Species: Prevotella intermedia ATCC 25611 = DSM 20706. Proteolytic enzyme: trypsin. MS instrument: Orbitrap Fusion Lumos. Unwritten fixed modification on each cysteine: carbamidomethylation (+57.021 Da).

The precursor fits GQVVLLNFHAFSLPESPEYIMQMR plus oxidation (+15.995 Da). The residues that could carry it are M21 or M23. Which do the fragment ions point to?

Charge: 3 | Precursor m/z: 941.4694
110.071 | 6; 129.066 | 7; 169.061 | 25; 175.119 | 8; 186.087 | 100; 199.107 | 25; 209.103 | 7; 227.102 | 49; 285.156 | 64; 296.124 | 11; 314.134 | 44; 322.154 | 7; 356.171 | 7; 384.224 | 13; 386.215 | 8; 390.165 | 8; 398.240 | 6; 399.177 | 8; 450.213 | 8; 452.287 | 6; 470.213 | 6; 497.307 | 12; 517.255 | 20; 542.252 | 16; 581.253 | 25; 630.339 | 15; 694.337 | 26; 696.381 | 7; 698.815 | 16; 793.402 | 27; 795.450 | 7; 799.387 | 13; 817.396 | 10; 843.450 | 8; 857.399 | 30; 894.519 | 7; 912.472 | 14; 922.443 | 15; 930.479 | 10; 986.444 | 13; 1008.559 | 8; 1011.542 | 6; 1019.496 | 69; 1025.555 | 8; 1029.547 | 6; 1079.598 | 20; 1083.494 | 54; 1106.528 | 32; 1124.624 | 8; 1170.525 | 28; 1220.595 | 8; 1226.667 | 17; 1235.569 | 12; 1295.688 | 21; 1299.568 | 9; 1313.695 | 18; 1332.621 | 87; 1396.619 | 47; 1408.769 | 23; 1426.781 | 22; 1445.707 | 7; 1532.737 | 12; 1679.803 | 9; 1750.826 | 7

M23 fits y2+ at 322.154 and y3+ at 450.213; the alternative, M21, fails to. The peptide is GQVVLLNFHAFSLPESPEYIMQM[Oxidation]R, with the modification on M23.

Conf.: 0.98
Ion assignments:
mz,ion
175.119,y1+
322.154,y2+
450.213,y3+
581.253,y4+
694.337,y5+
857.399,y6+
986.444,y7+
1083.494,y8+
542.252,y8++
1170.525,y9+
1299.568,y10+
1396.619,y11+
698.815,y11++
186.087,b2+
285.156,b3+
384.224,b4+
497.307,b5+
1008.559,b9+
1079.598,b10+
1226.667,b11+
1313.695,b12+
1426.781,b13+
386.215,y3-CH4SO+
517.255,y4-CH4SO+
630.339,y5-CH4SO+
793.402,y6-CH4SO+
922.443,y7-CH4SO+
1019.496,y8-CH4SO+
1106.528,y9-CH4SO+
1235.569,y10-CH4SO+
1332.621,y11-CH4SO+
1445.707,y12-CH4SO+
1532.737,y13-CH4SO+
1679.803,y14-CH4SO+
169.061,b2-NH3+
1295.688,b12-H2O+
1408.769,b13-H2O+
199.107,int. PE-CO
209.103,int. HA
227.102,int. PE
296.124,int. PES-H2O
314.134,int. PES
356.171,int. FHA
390.165,int. PEY
399.177,int. NFH
470.213,int. NFHA
110.071,imm(H)